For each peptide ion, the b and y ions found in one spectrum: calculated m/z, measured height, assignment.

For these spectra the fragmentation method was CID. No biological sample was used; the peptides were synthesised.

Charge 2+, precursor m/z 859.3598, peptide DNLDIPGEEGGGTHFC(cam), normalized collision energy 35
{326.117, 2.0} = y2
{343.161, 3.0} = b3
{458.188, 14.0} = b4
{525.701, 3.0} = y10^2+
{571.272, 26.0} = b5
{574.227, 2.0} = y11^2+
{630.769, 1.0} = y12^2+
{678.266, 2.0} = y6
{735.288, 4.0} = y7
{744.825, 4.0} = y14^2+
{770.339, 5.0} = b15^2+
{801.846, 4.0} = y15^2+
{983.432, 2.0} = b9
{1050.395, 2.0} = y10
{1147.447, 100.0} = y11
{1260.531, 5.0} = y12
{1375.558, 3.0} = y13

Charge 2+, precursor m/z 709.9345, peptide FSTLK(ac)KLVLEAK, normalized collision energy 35
{218.150, 32.0} = y2
{235.108, 3.0} = b2
{336.155, 9.0} = b3
{347.193, 18.0} = y3
{374.224, 2.0} = b6^2+
{430.766, 19.0} = b7^2+
{449.239, 14.0} = b4
{460.277, 44.0} = y4
{485.818, 11.0} = y8^2+
{542.360, 23.0} = y9^2+
{559.345, 45.0} = y5
{592.884, 95.0} = y10^2+
{601.363, 17.0} = b10^2+
{619.345, 24.0} = b5
{636.400, 54.0} = y11^2+
{672.429, 72.0} = y6
{747.440, 10.0} = b6
{800.524, 92.0} = y7
{860.524, 41.0} = b7
{959.592, 62.0} = b8
{970.630, 96.0} = y8
{1072.677, 45.0} = b9
{1083.714, 25.0} = y9
{1184.761, 13.0} = y10
{1201.719, 100.0} = b10
{1271.793, 4.0} = y11
{1272.756, 39.0} = b11

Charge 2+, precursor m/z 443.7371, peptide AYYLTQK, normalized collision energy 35
{147.113, 1.0} = y1
{235.108, 28.0} = b2
{275.171, 1.0} = y2
{326.687, 4.0} = y5^2+
{376.219, 12.0} = y3
{398.171, 9.0} = b3
{408.219, 4.0} = y6^2+
{489.303, 16.0} = y4
{511.255, 4.0} = b4
{612.303, 1.0} = b5
{652.366, 100.0} = y5
{740.361, 3.0} = b6
{815.430, 2.0} = y6

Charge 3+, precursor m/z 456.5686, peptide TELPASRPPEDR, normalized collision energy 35
{231.098, 22.0} = b2
{344.182, 15.0} = b3
{464.236, 1.0} = y8^2+
{512.762, 100.0} = y9^2+
{569.304, 30.0} = y10^2+
{633.826, 1.0} = y11^2+

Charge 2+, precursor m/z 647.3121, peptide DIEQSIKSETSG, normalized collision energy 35
{229.118, 12.3} = b2
{264.119, 17.8} = y3
{304.648, 4.1} = y6^2+
{358.161, 17.8} = b3
{393.162, 2.7} = y4
{404.706, 1.4} = y8^2+
{468.735, 5.5} = y9^2+
{480.194, 23.3} = y5
{486.219, 17.8} = b4
{515.756, 17.8} = b9^2+
{533.257, 35.6} = y10^2+
{566.280, 61.6} = b10^2+
{573.251, 45.2} = b5
{589.799, 8.2} = y11^2+
{608.289, 100.0} = y6
{609.796, 58.9} = b11^2+
{686.336, 45.2} = b6
{721.373, 46.6} = y7
{808.405, 68.5} = y8
{814.430, 11.0} = b7
{901.463, 15.1} = b8
{936.463, 38.4} = y9
{1030.505, 69.9} = b9
{1065.506, 21.9} = y10
{1131.553, 64.4} = b10

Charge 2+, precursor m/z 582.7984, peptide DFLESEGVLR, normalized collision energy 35
{175.119, 9.0} = y1
{263.103, 41.0} = b2
{288.203, 23.0} = y2
{330.687, 3.0} = y6^2+
{376.187, 27.0} = b3
{387.271, 8.0} = y3
{444.293, 37.0} = y4
{451.751, 22.0} = y8^2+
{505.229, 40.0} = b4
{525.285, 6.0} = y9^2+
{573.336, 100.0} = y5
{592.261, 5.0} = b5
{660.367, 79.0} = y6
{721.304, 15.0} = b6
{778.325, 5.0} = b7
{789.410, 79.0} = y7
{877.394, 22.0} = b8
{902.494, 53.0} = y8
{990.478, 19.0} = b9

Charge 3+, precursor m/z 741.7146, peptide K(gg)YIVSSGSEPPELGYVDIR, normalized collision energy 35
{288.203, 13.0} = y2
{403.230, 3.0} = y3
{406.208, 1.0} = b2
{502.298, 4.0} = y4
{519.293, 4.0} = b3
{531.285, 1.0} = y9^2+
{533.264, 3.0} = b9^2+
{579.811, 100.0} = y10^2+
{581.791, 4.0} = b10^2+
{618.361, 7.0} = b4
{644.333, 2.0} = y11^2+
{665.362, 4.0} = y5
{694.838, 4.0} = b12^2+
{705.393, 2.0} = b5
{716.359, 1.0} = y13^2+
{722.383, 17.0} = y6
{751.380, 1.0} = b13^2+
{779.891, 4.0} = b14^2+
{792.425, 1.0} = b6
{803.391, 2.0} = y15^2+
{835.467, 4.0} = y7
{849.446, 2.0} = b7
{852.926, 2.0} = y16^2+
{861.423, 4.0} = b15^2+
{910.957, 3.0} = b16^2+
{936.479, 3.0} = b8
{968.470, 3.0} = b17^2+
{1025.012, 1.0} = b18^2+
{1061.563, 6.0} = y9
{1065.521, 44.0} = b9
{1158.615, 12.0} = y10

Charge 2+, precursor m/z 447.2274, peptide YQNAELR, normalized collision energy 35
{175.119, 4.0} = y1
{244.645, 2.0} = y4^2+
{288.203, 15.0} = y2
{292.129, 44.0} = b2
{301.666, 1.0} = y5^2+
{365.696, 6.0} = y6^2+
{406.172, 5.0} = b3
{417.246, 9.0} = y3
{477.209, 3.0} = b4
{488.283, 12.0} = y4
{602.326, 100.0} = y5
{606.252, 5.0} = b5
{719.336, 2.0} = b6
{730.384, 4.0} = y6

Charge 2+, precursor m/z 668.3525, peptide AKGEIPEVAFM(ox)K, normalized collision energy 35
{200.139, 3.0} = b2
{294.148, 3.0} = y2
{370.686, 2.0} = y6^2+
{386.203, 4.0} = b4
{441.217, 6.0} = y3
{448.248, 2.0} = b9^2+
{499.287, 40.0} = b5
{512.254, 10.0} = y4
{540.276, 8.0} = y9^2+
{595.300, 2.0} = b11^2+
{596.340, 3.0} = b6
{611.322, 16.0} = y5
{632.834, 10.0} = y11^2+
{725.383, 7.0} = b7
{824.451, 7.0} = b8
{837.417, 100.0} = y7
{895.488, 4.0} = b9
{950.502, 14.0} = y8
{1042.557, 6.0} = b10
{1079.544, 5.0} = y9
{1136.566, 35.0} = y10
{1189.592, 5.0} = b11

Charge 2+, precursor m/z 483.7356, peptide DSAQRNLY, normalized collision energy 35
{182.081, 73.0} = y1
{203.066, 5.0} = b2
{274.103, 3.0} = b3
{283.158, 3.0} = y4^2+
{295.165, 15.0} = y2
{336.657, 3.0} = b6^2+
{347.188, 2.0} = y5^2+
{382.706, 26.0} = y6^2+
{393.199, 77.0} = b7^2+
{402.162, 28.0} = b4
{409.208, 10.0} = y3
{426.222, 27.0} = y7^2+
{558.263, 11.0} = b5
{565.309, 19.0} = y4
{672.306, 20.0} = b6
{693.368, 17.0} = y5
{764.405, 11.0} = y6
{785.390, 100.0} = b7

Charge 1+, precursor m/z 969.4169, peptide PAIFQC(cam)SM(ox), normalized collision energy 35
{282.181, 8.0} = b3
{413.116, 44.0} = y3
{429.250, 18.0} = b4
{541.174, 45.0} = y4
{557.308, 97.0} = b5
{688.243, 100.0} = y5
{717.339, 95.0} = b6
{801.327, 38.0} = y6
{804.371, 91.0} = b7
{872.364, 5.0} = y7